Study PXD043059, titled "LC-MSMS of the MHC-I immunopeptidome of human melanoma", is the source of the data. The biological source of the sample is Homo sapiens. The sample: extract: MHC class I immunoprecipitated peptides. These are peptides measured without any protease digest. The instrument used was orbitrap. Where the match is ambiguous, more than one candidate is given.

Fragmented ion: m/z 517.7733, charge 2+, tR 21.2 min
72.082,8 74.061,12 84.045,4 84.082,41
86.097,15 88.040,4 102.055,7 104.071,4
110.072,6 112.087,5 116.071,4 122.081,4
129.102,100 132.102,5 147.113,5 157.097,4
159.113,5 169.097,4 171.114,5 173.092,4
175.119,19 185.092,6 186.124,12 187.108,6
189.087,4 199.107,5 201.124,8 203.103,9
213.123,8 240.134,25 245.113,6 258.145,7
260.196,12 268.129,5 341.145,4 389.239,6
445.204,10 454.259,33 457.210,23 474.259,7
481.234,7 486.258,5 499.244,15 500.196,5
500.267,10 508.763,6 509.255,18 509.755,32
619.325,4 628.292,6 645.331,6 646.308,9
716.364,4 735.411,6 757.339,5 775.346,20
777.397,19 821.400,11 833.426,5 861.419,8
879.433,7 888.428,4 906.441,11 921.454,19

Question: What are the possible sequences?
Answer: KESATEEKL (prob. 99%)

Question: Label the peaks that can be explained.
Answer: {"132.102": "y1", "260.196": "y2", "389.239": "y3", "619.325": "y5", "777.397": "y7", "906.441": "y8", "258.145": "b2", "646.308": "b6", "775.346": "b7", "500.267": "y4-H2O", "888.428": "y8-H2O", "240.134": "b2-H2O", "628.292": "b6-H2O", "757.339": "b7-H2O", "508.763": "prec-H2O^2+", "509.255": "prec-NH3^2+", "74.061": "T immonium", "84.045": "E-H2O immonium", "84.082": "K-NH3 immonium", "86.097": "L/I immonium", "102.055": "E immonium"}